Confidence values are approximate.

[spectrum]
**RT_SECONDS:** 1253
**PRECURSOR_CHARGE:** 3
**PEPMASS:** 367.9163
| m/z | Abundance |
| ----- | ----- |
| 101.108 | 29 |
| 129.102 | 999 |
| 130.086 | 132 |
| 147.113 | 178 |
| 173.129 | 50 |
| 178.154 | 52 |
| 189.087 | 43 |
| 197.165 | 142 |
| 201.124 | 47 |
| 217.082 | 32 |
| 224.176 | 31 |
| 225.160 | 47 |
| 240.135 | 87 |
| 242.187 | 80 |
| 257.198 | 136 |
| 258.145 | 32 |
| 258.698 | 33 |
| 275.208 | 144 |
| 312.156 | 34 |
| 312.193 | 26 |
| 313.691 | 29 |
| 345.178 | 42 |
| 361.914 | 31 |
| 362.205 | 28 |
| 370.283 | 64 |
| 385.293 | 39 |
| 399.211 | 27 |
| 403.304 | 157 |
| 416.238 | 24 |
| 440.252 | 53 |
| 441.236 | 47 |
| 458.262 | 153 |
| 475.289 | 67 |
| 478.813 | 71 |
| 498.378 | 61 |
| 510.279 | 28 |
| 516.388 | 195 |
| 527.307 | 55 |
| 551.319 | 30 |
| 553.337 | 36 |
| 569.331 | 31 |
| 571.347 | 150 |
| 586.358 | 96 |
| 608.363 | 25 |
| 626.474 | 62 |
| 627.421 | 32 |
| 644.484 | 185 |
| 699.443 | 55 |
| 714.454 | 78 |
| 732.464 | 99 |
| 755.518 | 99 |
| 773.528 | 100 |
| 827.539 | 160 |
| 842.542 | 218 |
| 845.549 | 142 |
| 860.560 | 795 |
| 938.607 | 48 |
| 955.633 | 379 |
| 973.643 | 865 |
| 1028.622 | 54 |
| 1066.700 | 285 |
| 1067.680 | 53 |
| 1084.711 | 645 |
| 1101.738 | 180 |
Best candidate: KLSEKLKKK (0.99)
Molecular formula: C50H96N14O13; Precursor mass error: -1.0 ppm; Neutral mass: 1100.727 Da
Fragment ions:
| m/z | ion |
|---|---|
| 101.108 | a1 |
| 129.102 | y1-H2O |
| 130.086 | y1-NH3 |
| 147.113 | y1 |
| 173.129 | internal-LS-CO |
| 189.087 | internal-SE-CO |
| 201.124 | internal-LS |
| 217.082 | internal-SE |
| 224.176 | b2-H2O |
| 225.160 | b2-NH3 |
| 240.135 | internal-EK-H2O |
| 242.187 | b2 |
| 257.198 | y2-H2O |
| 258.145 | internal-EK |
| 258.698 | y4++ |
| 275.208 | y2 |
| 312.193 | b3-NH3 |
| 345.178 | internal-SEK |
| 361.914 | prec-H2O+++ |
| 370.283 | internal-KLK |
| 385.293 | y3-H2O |
| 403.304 | y3 |
| 440.252 | b4-H2O |
| 441.236 | b4-NH3 |
| 458.262 | b4 |
| 478.813 | y8-NH3++ |
| 498.378 | y4-H2O |
| 516.388 | y4 |
| 569.331 | b5-NH3 |
| 586.358 | b5 |
| 644.484 | y5 |
| 699.443 | b6 |
| 755.518 | y6-H2O |
| 773.528 | y6 |
| 827.539 | b7 |
| 842.542 | y7-H2O |
| 860.560 | y7 |
| 938.607 | b8-NH3 |
| 955.633 | b8 |
| 973.643 | y8 |
| 1101.738 | prec |

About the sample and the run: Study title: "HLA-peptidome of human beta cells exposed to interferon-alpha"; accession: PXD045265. Sampled organism(s): Homo sapiens. Immunopeptidomics of the human ECN90 beta-cell line, resting or exposed to interferon-alpha, to see how the cytokine changes the HLA class I peptide repertoire. Only interferon-alpha-treated runs are present in this subset, with biological replicates split into odd and even HPLC fractions. Experimental condition: strain: ECN90 beta-cell line; material: pancreatic beta cells; treatment: interferon-alpha; fraction: even HPLC fractions pool. No protease step here; the peptides were measured undigested. The instrument in this experiment was Q Exactive HF.